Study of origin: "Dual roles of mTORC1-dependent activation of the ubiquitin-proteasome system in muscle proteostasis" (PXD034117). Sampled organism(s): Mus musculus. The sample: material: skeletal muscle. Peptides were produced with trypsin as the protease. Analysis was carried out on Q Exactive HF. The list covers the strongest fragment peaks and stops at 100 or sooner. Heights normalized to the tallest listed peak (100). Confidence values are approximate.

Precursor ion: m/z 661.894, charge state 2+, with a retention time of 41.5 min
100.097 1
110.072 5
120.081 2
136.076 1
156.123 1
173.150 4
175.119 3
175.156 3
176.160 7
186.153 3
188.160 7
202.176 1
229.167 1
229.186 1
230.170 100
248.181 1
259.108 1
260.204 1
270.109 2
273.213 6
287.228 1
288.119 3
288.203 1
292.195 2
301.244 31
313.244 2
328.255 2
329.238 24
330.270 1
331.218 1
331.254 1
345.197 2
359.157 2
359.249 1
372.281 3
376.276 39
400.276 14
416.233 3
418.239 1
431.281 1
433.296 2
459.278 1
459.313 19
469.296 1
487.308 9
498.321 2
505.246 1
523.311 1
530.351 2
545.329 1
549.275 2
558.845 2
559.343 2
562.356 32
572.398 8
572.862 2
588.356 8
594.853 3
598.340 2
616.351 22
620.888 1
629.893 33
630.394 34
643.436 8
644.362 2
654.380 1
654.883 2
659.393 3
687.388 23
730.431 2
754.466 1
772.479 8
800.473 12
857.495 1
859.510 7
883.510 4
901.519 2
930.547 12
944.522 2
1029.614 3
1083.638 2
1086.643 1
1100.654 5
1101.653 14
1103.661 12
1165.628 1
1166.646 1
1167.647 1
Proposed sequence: (tmt)-VASEALM(ox)K(tmt) 99%
PTMs: a TMT 6/10/11-plex tag on the N-terminus, oxidation on M7 and a TMT 6/10/11-plex tag on K8 | Molecular formula: C52[13C]8H105N11[15N]2O17S | Monoisotopic mass: 1321.7681 Da | Bond coverage: 7 of 7 | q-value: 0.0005 | Organism: Mus musculus | Neutral mass: 1321.773 Da | Residues whose order the peaks leave open: none
Peaks accounted for: tag ion = 230.17, internal-ASE-H2O = 270.11, internal-ASE = 288.12, a1 = 301.24, b1 = 329.24, internal-ASEA = 359.16, y1-NH3 = 359.25, a2 = 372.28, y1 = 376.28, b2 = 400.28, a3 = 459.31, b3-H2O = 469.30, b3 = 487.31, y2 = 523.31, y3-CH4SO = 572.40, a4 = 588.36, b4-H2O = 598.34, b4 = 616.35, parent-CH4SO²⁺ = 629.89, parent-CH4SO²⁺+i = 630.39, y4-CH4SO = 643.44, a5 = 659.39, b5 = 687.39, a6 = 772.48, b6 = 800.47, y6-CH4SO = 859.51, b7-CH4SO = 883.51, y7-CH4SO = 930.55